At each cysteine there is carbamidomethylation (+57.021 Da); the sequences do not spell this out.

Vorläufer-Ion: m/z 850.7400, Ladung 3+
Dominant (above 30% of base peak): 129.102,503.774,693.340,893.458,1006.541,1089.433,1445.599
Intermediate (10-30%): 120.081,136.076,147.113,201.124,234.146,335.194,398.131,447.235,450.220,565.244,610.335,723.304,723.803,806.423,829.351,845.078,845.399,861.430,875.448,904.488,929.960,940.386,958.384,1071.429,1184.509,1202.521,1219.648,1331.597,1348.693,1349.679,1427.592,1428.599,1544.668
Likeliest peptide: EGNDLYHEMIEGGVISLKDDTSK
Confidence: near certain
Molecular formula: C108H172N28O41S | Share of listed intensity explained: 91% | Bonds covered: 16 of 22 | Observed mass: 2549.198 Da | Stretches of unproven order: E1-Y6
Peak assignments:
147.113 y1
234.146 y2
335.194 y3
450.220 y4
565.244 y5
693.340 y6
806.423 y7
893.458 y8
447.235 y8(2+)
1006.541 y9
503.774 y9(2+)
1219.648 y12
610.335 y12(2+)
1348.693 y13
861.430 y16(2+)
929.960 y17(2+)
829.351 b7
958.384 b8
1089.433 b9
1202.521 b10
1445.599 b13
723.304 b13(2+)
1544.668 b14
129.102 y1-18
875.448 y8-18
398.131 b4-18
940.386 b8-18
1071.429 b9-18
1184.509 b10-18
1427.592 b13-18
1428.599 b13-17
845.078 prec-17(3+)
201.124 internal IS
136.076 immonium Y
723.803 b13(2+) iso1

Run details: The peptides result from digestion with trypsin. MS/MS acquired on Q Exactive HF.